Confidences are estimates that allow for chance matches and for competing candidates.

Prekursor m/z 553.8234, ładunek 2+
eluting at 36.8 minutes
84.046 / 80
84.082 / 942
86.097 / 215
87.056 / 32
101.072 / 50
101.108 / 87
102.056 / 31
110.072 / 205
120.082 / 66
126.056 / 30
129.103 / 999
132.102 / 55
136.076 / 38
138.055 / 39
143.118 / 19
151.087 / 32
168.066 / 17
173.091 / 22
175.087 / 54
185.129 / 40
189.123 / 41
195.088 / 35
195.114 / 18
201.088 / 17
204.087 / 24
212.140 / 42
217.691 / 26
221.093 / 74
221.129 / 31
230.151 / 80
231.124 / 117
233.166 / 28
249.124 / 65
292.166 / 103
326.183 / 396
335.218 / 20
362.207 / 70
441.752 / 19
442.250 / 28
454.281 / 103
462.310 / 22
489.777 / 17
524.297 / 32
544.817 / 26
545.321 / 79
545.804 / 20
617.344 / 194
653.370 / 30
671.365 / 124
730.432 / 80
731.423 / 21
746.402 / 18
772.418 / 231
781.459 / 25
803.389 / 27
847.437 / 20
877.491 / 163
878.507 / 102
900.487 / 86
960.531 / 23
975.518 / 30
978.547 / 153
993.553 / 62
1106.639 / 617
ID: KTFIYKHGL
Probability: 99%
Calculated mass: 1105.6284 Da | Intensity explained: 57% | Backbone bonds with an ion: 8 of 8 | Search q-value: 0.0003 | Protein match: Zinc finger and BTB domain-containing protein 11 (ZBTB11, O95625) | Precursor neutral mass: 1105.632 Da
Peak assignments:
mz,ion
132.102,y1
189.123,y2
326.183,y3
454.281,y4
617.344,y5
730.432,y6
877.491,y7
978.547,y8
489.777,y8^2
230.151,b2
653.370,b5
781.459,b6
960.531,y8-H2O
212.140,b2-H2O
101.108,a1
544.817,precursor-H2O^2
545.321,precursor-NH3^2
1106.639,precursor
362.207,int(TFI)
84.082,immonium K-NH3
86.097,immonium L/I
110.072,immonium H
120.082,immonium F
136.076,immonium Y

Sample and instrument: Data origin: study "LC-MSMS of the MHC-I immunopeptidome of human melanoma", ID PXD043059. The sample comes from Homo sapiens. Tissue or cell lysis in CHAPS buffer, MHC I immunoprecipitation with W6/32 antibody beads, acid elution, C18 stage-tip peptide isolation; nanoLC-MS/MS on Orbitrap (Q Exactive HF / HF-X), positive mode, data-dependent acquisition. Sample conditions: extract: MHC class I immunoprecipitated peptides. No protease step here; the peptides were measured undigested.